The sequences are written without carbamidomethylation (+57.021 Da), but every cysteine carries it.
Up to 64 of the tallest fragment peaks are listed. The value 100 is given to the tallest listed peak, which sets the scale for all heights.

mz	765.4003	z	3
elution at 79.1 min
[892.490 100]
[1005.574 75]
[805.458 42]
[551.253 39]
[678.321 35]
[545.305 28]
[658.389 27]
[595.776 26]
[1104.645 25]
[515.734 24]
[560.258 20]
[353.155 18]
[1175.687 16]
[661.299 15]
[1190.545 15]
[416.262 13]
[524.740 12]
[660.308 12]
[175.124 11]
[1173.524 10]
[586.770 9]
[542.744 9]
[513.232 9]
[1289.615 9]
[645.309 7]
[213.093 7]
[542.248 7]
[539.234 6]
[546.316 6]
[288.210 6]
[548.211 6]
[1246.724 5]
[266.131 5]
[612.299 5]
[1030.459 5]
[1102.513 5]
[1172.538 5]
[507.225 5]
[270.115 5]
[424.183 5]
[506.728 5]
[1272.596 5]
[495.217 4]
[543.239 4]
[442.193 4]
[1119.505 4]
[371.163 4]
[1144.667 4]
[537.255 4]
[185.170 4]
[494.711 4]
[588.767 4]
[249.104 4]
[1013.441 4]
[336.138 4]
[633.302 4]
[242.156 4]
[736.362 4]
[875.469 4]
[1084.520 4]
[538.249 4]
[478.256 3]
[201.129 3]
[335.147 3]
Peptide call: QHSPDIPDGTAAVISFLEQLR
P(correct): 99%
Also possible: -
Monoisotopic mass: 2293.1703 Da
Share of listed intensity explained: 82%
Backbone bonds with an ion: 11 of 20
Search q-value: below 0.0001
Residues whose order the peaks leave open: Q1-S3, P4-I6, P7-T10, Q19-R21
Peak assignments:
[892.490 100] "y7"
[1005.574 75] "y8"
[805.458 42] "y6"
[551.253 39] "b11-H2O++"
[678.321 35] "b6"
[545.305 28] "y4"
[658.389 27] "y5"
[595.776 26] "b12++"
[1104.645 25] "y9"
[515.734 24] "b10-H2O++"
[560.258 20] "b11++"
[353.155 18] "b3"
[1175.687 16] "y10"
[661.299 15] "b6-NH3"
[1190.545 15] "b12"
[416.262 13] "y3"
[524.740 12] "b10++"
[660.308 12] "b6-H2O"
[175.124 11] "n/a"
[1173.524 10] "b12-NH3"
[586.770 9] "b12-H2O++"
[542.744 9] "n/a"
[513.232 9] "PDGTAA internal"
[1289.615 9] "b13"
[645.309 7] "b13++"
[213.093 7] "n/a"
[542.248 7] "n/a"
[539.234 6] "n/a"
[546.316 6] "y4 isotope"
[288.210 6] "n/a"
[548.211 6] "b5-NH3"
[1246.724 5] "y11"
[266.131 5] "n/a"
[612.299 5] "n/a"
[1030.459 5] "b10-H2O"
[1102.513 5] "n/a"
[1172.538 5] "b12-H2O"
[507.225 5] "n/a"
[270.115 5] "n/a"
[424.183 5] "n/a"
[506.728 5] "n/a"
[1272.596 5] "b13-NH3"
[495.217 4] "n/a"
[543.239 4] "n/a"
[442.193 4] "PDGTA internal"
[1119.505 4] "b11"
[371.163 4] "PDGT internal"
[1144.667 4] "n/a"
[537.255 4] "n/a"
[185.170 4] "n/a"
[494.711 4] "n/a"
[588.767 4] "n/a"
[249.104 4] "n/a"
[1013.441 4] "n/a"
[336.138 4] "n/a"
[633.302 4] "n/a"
[242.156 4] "n/a"
[736.362 4] "b15-H2O++"
[875.469 4] "n/a"
[1084.520 4] "n/a"
[538.249 4] "PDIPD internal"
[478.256 3] "n/a"
[201.129 3] "n/a"
[335.147 3] "b3-H2O"

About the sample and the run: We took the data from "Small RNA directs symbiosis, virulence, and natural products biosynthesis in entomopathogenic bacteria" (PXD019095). Sample from Photorhabdus laumondii. The proteins underwent trypsin digestion. MS/MS acquired on Q Exactive.